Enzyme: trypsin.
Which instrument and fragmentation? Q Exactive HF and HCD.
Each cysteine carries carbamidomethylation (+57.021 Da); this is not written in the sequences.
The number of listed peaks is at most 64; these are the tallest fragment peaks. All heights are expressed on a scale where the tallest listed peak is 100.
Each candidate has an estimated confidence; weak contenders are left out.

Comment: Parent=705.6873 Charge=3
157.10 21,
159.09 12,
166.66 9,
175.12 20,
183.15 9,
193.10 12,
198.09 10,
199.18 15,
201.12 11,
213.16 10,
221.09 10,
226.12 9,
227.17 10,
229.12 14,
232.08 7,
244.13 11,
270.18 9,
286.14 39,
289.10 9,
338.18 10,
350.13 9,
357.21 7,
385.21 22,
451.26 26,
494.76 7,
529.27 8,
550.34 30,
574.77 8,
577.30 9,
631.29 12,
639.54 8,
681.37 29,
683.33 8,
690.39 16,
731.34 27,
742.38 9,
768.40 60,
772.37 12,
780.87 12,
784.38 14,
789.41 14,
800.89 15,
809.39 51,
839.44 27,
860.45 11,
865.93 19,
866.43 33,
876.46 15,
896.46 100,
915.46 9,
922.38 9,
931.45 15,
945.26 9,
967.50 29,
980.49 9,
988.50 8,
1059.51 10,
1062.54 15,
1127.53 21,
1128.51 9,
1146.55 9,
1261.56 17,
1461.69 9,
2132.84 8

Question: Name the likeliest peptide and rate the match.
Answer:
- GVEVIGVSIDSQFTHNAWR (prob. 0.90)

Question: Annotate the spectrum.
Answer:
mz,ion
175.12,y1
683.33,y5
784.38,y6
931.45,y7
1059.51,y8
1146.55,y9
1261.56,y10
631.29,y10^2+
1461.69,y12
731.34,y12^2+
780.87,y13^2+
809.39,y14^2+
865.93,y15^2+
915.46,y16^2+
157.10,b2
286.14,b3
385.21,b4
772.37,y13-17^2+
800.89,y14-17^2+
357.21,a4
244.13,int(GVS)
270.18,int(VIG)
159.09,W immonium
866.43,y15^2+ 13C
Likely co-fragmented peptide: LLGLDNYAQCAGASMVIYR, charge 3, m/z 705.68; its peaks: b2 227.17, y2 338.18, y3 451.26, y5 681.37, y6 768.40, y7 839.44, b8 860.45, y8 896.46, y9 967.50, b9 988.50, y10 1127.53